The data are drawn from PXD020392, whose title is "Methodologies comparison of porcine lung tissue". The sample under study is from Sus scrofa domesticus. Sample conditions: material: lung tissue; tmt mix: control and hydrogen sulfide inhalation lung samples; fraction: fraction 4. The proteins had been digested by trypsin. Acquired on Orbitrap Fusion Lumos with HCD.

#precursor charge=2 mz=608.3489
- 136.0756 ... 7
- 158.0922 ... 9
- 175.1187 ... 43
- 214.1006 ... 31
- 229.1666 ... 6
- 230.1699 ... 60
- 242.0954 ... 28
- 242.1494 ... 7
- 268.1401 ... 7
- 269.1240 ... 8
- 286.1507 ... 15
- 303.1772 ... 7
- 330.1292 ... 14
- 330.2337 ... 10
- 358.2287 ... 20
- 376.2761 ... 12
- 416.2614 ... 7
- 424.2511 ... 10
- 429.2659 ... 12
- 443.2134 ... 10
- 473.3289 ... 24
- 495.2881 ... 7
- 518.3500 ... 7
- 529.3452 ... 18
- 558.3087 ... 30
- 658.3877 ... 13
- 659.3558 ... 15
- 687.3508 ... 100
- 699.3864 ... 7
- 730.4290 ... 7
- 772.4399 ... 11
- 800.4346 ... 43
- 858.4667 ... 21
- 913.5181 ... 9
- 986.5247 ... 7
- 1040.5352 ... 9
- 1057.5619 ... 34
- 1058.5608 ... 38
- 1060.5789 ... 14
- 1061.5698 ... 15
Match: [TMT6plex]-QAEEIIQR 0.99
Modifications: a TMT 6/10/11-plex tag on the N-terminus
Intensity explained: 63%
Neutral mass: 1214.683 Da
Order taken from the database: none
Ions assigned:
| m/z | ion |
|---|---|
| 687.3508 | b4 |
| 230.1699 | cleaved tag |
| 175.1187 | y1 |
| 800.4346 | b5 |
| 558.3087 | b3 |
| 858.4667 | y7 |
| 358.2287 | b1 |
| 529.3452 | y4 |
| 659.3558 | a4 |
| 286.1507 | y2-NH3 |
| 330.1292 | int. AEE |
| 658.3877 | y5 |
| 429.2659 | b2 |
| 772.4399 | a5 |
| 330.2337 | a1 |
| 443.2134 | int. AEEI |
| 913.5181 | b6 |
| 158.0922 | y1-NH3 |
| 303.1772 | y2 |
| 416.2614 | y3 |
| 242.1494 | int. IQ |